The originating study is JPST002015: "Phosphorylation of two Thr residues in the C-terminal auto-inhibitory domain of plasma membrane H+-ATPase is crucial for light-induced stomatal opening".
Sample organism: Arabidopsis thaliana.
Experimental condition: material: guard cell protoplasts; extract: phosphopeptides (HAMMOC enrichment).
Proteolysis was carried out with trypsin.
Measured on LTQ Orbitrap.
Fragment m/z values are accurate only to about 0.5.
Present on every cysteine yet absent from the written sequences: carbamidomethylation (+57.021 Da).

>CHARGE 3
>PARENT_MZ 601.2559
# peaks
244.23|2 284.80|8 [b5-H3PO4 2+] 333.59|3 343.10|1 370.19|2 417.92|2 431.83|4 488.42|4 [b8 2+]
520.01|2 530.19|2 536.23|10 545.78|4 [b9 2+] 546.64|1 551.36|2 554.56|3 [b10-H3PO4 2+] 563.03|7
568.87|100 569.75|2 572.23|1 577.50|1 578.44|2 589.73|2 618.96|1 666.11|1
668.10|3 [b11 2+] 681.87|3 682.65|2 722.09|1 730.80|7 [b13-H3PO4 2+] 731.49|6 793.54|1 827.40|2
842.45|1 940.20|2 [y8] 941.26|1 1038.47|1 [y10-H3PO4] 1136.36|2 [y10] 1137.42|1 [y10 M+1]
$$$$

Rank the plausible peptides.
ARDRS(ph)PVLDDEGS(ph)PK
How sure: confident

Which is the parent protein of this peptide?
Serine/arginine-rich splicing factor RS2Z33 (RS2Z33, Q8VYA5), residues 207 to 221 (other genes whose proteins hold it: 2).

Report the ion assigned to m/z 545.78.
The peak at m/z 545.78 is the ion b9 2+, which here means the first 9 residues (ARDRSPVLD), charge 2+.

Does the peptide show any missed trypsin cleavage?
Total missed: 2 (after R2 and R4).